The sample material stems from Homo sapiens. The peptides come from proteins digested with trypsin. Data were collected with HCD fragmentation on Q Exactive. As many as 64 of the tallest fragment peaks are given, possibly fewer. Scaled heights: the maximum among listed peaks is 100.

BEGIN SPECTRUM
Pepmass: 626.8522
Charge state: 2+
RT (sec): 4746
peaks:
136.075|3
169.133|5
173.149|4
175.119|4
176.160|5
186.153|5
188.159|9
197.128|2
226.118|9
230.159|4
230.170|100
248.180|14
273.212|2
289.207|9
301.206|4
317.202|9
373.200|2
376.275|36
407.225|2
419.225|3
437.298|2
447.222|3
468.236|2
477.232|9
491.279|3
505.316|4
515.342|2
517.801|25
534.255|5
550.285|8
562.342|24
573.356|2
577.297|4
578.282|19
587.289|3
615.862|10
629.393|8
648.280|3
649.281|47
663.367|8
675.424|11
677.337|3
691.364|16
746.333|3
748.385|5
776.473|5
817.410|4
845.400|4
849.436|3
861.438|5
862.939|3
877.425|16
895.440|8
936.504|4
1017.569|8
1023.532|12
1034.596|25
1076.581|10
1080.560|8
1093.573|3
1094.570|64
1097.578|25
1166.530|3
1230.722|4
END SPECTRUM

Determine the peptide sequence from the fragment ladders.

Neutral precursor mass: 1251.690 Da, from m/z 626.8522 at charge 2+.

We read the y series from the C-terminus, starting from water plus a proton (19.018):
y1 376.275: +357.257 = K(+229.16)
y2 505.316: +129.041 = E
y3 562.342: +57.026 = G
y4 675.424: +113.082 = L/I
y5 776.473: +101.049 = T
y6 936.504: +160.031 = C(+57.02)
Final y -> MH+: 316.19 = S with the terminal +229.16

We read the b series from the N-terminus, starting from a proton (1.007):
b1 317.202: +316.195 = S with the terminal +229.16
b2 477.232: +160.030 = C(+57.02)
b3 578.282: +101.050 = T
b4 691.364: +113.082 = L/I
b5 748.385: +57.021 = G
b6 877.425: +129.040 = E
Final b -> MH+ less water: 357.26 = K(+229.16)

The matched sequence, (tmt)-SC(cam)TLGEK(tmt), has a theoretical mass of 1251.690 Da. These steps cannot tell L from I.

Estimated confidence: confident, 99%
Fragment ions:
m/z 376.275: y1
m/z 505.316: y2
m/z 562.342: y3
m/z 675.424: y4
m/z 776.473: y5
m/z 936.504: y6
m/z 317.202: b1
m/z 477.232: b2
m/z 578.282: b3
m/z 691.364: b4
m/z 748.385: b5
m/z 877.425: b6
m/z 289.207: a1
m/z 550.285: a3
m/z 663.367: a4
m/z 849.436: a6
m/z 230.170: tag ion